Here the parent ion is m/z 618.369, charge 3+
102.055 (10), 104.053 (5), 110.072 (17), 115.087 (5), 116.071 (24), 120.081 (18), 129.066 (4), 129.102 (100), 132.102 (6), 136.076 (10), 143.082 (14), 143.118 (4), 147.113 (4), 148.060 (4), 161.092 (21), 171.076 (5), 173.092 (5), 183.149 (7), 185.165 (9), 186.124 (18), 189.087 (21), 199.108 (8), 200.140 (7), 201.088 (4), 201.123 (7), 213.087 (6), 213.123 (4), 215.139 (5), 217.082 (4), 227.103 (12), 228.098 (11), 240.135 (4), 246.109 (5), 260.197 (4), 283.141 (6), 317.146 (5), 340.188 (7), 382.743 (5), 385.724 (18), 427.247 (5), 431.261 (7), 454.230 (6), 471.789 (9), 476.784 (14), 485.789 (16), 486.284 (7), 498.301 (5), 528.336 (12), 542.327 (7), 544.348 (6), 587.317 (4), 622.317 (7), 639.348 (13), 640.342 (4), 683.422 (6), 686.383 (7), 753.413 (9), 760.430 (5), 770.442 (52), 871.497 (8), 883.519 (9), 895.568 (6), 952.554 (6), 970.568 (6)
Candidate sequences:
1. STGAAKAVGKVIPELNGKL (prob. 99%)
Elemental formula: C82H145N23O25
Cleavages seen: 12 of 18
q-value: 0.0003
Protein match: Glyceraldehyde-3-phosphate dehydrogenase (D7RF66)
Residues whose order the peaks leave open: S1-T2, A5-A7, G9-K10, P13-E14, N16-G17
Explained peaks: [(102.055, "imm. E"), (132.102, "y1"), (161.092, "a2"), (171.076, "b2-H2O"), (189.087, "b2"), (228.098, "b3-H2O"), (246.109, "b3"), (260.197, "y2"), (317.146, "b4"), (340.188, "internal IPE"), (385.724, "y7++"), (427.247, "b10-H2O++"), (431.261, "y4"), (454.230, "internal PELN"), (476.784, "b11-H2O++"), (485.789, "b11++"), (542.327, "b12++"), (544.348, "y5"), (587.317, "b7"), (639.348, "internal PELNGK"), (686.383, "b8"), (753.413, "y7-NH3"), (760.430, "b16-NH3++"), (770.442, "y7"), (871.497, "b10"), (883.519, "y8"), (952.554, "b11-H2O"), (970.568, "b11")]

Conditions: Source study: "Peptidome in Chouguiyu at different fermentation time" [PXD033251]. Derived from Siniperca chuatsi. Experimental condition: material: fermented fish (Chouguiyu); treatment: spontaneous fermentation; time: 8 days fermentation; extract: peptide extract (0.01 M HCl, ethanol deproteinised). Digestion protocol: none (no protease). The mass spectrometer used was Q Exactive HF, with HCD as the fragmentation method.